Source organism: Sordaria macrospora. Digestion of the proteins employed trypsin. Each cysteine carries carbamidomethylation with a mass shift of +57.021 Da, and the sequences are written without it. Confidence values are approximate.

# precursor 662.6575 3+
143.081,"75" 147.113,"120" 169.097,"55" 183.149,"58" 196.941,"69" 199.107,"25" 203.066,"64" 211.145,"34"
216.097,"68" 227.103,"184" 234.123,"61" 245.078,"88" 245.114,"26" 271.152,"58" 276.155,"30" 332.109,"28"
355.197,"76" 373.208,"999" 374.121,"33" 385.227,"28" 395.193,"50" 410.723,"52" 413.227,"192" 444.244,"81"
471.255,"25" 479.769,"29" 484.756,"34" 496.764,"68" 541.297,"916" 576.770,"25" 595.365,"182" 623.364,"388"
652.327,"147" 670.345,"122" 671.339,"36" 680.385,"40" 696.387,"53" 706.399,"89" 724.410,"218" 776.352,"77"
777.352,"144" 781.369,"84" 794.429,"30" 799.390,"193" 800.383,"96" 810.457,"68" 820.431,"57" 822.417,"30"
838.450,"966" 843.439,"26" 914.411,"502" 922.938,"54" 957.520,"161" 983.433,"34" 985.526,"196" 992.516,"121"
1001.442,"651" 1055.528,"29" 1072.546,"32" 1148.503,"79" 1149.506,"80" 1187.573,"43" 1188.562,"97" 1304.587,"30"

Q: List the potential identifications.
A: AANRPITNFSDEEPAPEK
Match probability: 0.99
Runners-up: none in contention

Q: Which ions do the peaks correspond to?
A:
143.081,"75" [b2] 147.113,"120" [y1] 169.097,"55" [internal PA] 183.149,"58" [internal PI-CO] 196.941,"69" [n/a] 199.107,"25" [internal EP-CO] 203.066,"64" [internal SD] 211.145,"34" [internal PI]
216.097,"68" [internal TN] 227.103,"184" [internal EP] 234.123,"61" [n/a] 245.078,"88" [internal DE] 245.114,"26" [n/a] 271.152,"58" [y5(2+)] 276.155,"30" [y2] 332.109,"28" [internal SDE]
355.197,"76" [y3-H2O] 373.208,"999" [y3] 374.121,"33" [internal DEE] 385.227,"28" [a4] 395.193,"50" [internal EPAP] 410.723,"52" [b8-H2O(2+)] 413.227,"192" [b4] 444.244,"81" [y4]
471.255,"25" [n/a] 479.769,"29" [n/a] 484.756,"34" [b9-NH3(2+)] 496.764,"68" [n/a] 541.297,"916" [y5] 576.770,"25" [n/a] 595.365,"182" [a6] 623.364,"388" [b6]
652.327,"147" [y6-H2O] 670.345,"122" [y6] 671.339,"36" [n/a] 680.385,"40" [n/a] 696.387,"53" [n/a] 706.399,"89" [b7-H2O] 724.410,"218" [b7] 776.352,"77" [n/a]
777.352,"144" [n/a] 781.369,"84" [y7-H2O] 794.429,"30" [n/a] 799.390,"193" [y7] 800.383,"96" [n/a] 810.457,"68" [a8] 820.431,"57" [b8-H2O] 822.417,"30" [n/a]
838.450,"966" [b8] 843.439,"26" [n/a] 914.411,"502" [y8] 922.938,"54" [n/a] 957.520,"161" [a9] 983.433,"34" [y9-H2O] 985.526,"196" [b9] 992.516,"121" [n/a]
1001.442,"651" [y9] 1055.528,"29" [b10-NH3] 1072.546,"32" [b10] 1148.503,"79" [y10] 1149.506,"80" [y10 M+1] 1187.573,"43" [b11] 1188.562,"97" [n/a] 1304.587,"30" [n/a]

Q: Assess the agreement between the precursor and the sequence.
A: Error in ppm: +0.8 (calculated m/z 662.6570).

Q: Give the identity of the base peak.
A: You are looking at y3 at m/z 373.208, which corresponds to the last 3 residues (PEK), charge 1+.

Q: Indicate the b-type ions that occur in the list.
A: b2, b4, b6, b7, b8, b9, b10 and b11.

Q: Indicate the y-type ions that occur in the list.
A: y1, y2, y3, y4, y5, y6, y7, y8, y9 and y10.